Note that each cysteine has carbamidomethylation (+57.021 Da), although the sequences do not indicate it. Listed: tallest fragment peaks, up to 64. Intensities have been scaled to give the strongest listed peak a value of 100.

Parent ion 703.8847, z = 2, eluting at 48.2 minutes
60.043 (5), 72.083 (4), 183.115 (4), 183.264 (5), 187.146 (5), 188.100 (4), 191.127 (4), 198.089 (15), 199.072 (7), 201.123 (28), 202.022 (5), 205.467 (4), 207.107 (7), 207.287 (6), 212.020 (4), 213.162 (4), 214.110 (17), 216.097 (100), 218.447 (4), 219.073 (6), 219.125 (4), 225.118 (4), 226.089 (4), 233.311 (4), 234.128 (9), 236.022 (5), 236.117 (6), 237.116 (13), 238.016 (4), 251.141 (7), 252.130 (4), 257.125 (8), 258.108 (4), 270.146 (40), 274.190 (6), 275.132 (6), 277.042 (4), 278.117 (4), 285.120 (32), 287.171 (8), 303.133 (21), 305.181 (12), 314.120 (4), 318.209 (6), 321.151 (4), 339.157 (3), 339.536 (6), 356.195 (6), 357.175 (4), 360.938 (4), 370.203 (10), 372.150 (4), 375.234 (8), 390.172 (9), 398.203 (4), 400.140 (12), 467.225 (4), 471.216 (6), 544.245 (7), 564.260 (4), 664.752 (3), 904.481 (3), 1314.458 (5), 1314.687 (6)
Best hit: LSSQSPATFITVR
Confidence in the match: highly likely, 90%
Molecular formula: C62H103N17O20
Bonds covered: 3 of 12
Protein match: C-type lectin domain-containing protein (A2M, A0A8B9DKX2)
Location: 220-232
Taxon: Anser cygnoides
Precursor neutral mass: 1405.755 Da
Residues the ladder does not order: L1-S2, S3-I10, V12-R13
Fragment assignments: 60.043 imm S, 72.083 imm V, 183.115 b2-H2O, 201.123 b2, 270.146 b3-H2O, 274.190 y2, 375.234 y3, 398.203 b4-H2O

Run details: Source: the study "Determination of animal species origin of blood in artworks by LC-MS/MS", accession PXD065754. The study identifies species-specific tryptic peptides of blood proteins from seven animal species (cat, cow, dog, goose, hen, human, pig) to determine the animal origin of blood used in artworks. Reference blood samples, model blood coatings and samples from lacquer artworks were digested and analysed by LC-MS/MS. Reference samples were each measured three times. Conditions of this sample: extract: tryptic peptide digest. Protease for the digest: trypsin. Recorded on timsTOF HT.